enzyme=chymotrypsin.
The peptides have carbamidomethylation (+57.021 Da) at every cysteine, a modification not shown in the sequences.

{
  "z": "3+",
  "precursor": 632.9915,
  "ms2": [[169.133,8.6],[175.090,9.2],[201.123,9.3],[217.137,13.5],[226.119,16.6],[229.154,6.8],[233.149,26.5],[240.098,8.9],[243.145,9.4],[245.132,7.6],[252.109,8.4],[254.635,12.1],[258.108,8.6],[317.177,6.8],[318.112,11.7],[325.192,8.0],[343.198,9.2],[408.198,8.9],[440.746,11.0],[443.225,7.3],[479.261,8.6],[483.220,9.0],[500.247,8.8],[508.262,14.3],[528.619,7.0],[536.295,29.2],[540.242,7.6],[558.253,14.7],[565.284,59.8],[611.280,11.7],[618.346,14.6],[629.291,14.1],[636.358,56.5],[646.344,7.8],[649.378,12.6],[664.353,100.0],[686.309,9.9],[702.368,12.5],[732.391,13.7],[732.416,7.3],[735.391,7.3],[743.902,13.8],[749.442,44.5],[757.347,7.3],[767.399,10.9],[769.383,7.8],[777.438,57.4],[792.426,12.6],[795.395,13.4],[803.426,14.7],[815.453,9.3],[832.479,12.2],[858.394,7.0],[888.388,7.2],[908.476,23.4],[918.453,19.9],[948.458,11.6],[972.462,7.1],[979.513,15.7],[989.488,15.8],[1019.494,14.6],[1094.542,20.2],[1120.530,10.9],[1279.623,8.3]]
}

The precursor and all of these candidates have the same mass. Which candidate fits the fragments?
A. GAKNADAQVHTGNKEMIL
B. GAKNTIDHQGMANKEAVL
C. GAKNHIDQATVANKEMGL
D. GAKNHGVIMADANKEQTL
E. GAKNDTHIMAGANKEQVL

D: GAKNHGVIMADANKEQTL.

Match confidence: 99%
Identified fragments: {"internal IM-CO": 217.137, "y2": 233.149, "internal EQ-H2O": 240.098, "internal KN": 243.145, "internal IM": 245.132, "internal NH": 252.109, "b5^2+": 254.635, "internal EQ": 258.108, "internal MAD": 318.112, "y3-H2O": 343.198, "internal NHGV": 408.198, "internal ANKE": 443.225, "internal NKEQ": 500.247, "b5": 508.262, "b6": 565.284, "y5": 618.346, "a7": 636.358, "b7-H2O": 646.344, "b7": 664.353, "y6": 732.391, "a8": 749.442, "b8": 777.438, "y7": 803.426, "b9": 908.476, "y8": 918.453, "y9-NH3": 972.462, "b10": 979.513, "y9": 989.488, "b11": 1094.542, "y10": 1120.530, "b13": 1279.623}